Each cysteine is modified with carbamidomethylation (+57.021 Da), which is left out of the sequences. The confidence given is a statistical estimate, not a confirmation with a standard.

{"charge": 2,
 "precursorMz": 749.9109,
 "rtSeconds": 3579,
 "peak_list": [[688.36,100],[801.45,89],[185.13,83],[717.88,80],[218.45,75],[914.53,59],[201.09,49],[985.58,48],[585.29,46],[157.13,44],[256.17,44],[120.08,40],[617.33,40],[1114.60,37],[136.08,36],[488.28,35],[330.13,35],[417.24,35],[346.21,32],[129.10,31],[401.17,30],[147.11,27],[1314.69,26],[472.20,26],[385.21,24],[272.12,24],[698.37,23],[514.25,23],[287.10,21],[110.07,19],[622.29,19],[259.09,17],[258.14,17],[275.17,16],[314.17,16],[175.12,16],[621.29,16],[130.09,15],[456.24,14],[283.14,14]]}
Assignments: 147.11 [y1 +K] | 275.17 [y2 +Q] | 346.21 [y3 +A] | 417.24 [y4 +A] | 488.28 [y5 +A] | 617.33 [y6 +E] | 688.36 [y7 +A] | 801.45 [y8 +L] | 914.53 [y9 +L] | 985.58 [y10 +A] | 1114.60 [y11 +E] | 1314.69 [y13 +AE] | 185.13 [b2 +IA] | 256.17 [b3 +A] | 385.21 [b4 +E] | 514.25 [b5 +E] | 585.29 [b6 +A] | 698.37 [b7 +L] | 129.10 [y1-H2O] | 130.09 [y1-NH3] | 258.14 [y2-NH3] | 157.13 [a2] | 201.09 [internal AE] | 259.09 [internal EE] | 272.12 [internal AAE] | 314.17 [internal EAL] | 330.13 [internal AEE] | 401.17 [internal AAEE]
Assignment: IAAEEALLAEAAAQK
Reliability: 0.99
Mods: none
Molecular formula: C65H111N17O23
Calculated monoisotopic mass: 1497.8039 Da
Mass error: +2.2 ppm
Share of listed intensity explained: 74%
From protein: Uncharacterized protein CG45076 (CG45076, C0HK92)
Position in protein: 378-392
Species: Drosophila melanogaster
Observed mass: 1497.807 Da
Order not shown by the fragments: I1-A2

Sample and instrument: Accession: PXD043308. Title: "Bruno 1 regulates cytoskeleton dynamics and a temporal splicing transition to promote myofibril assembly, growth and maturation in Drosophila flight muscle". Sample species: Drosophila melanogaster. Recorded for this sample: material: flight muscle. Peptides were produced with trypsin as the protease. Instrument = Q Exactive HF; fragmentation = HCD.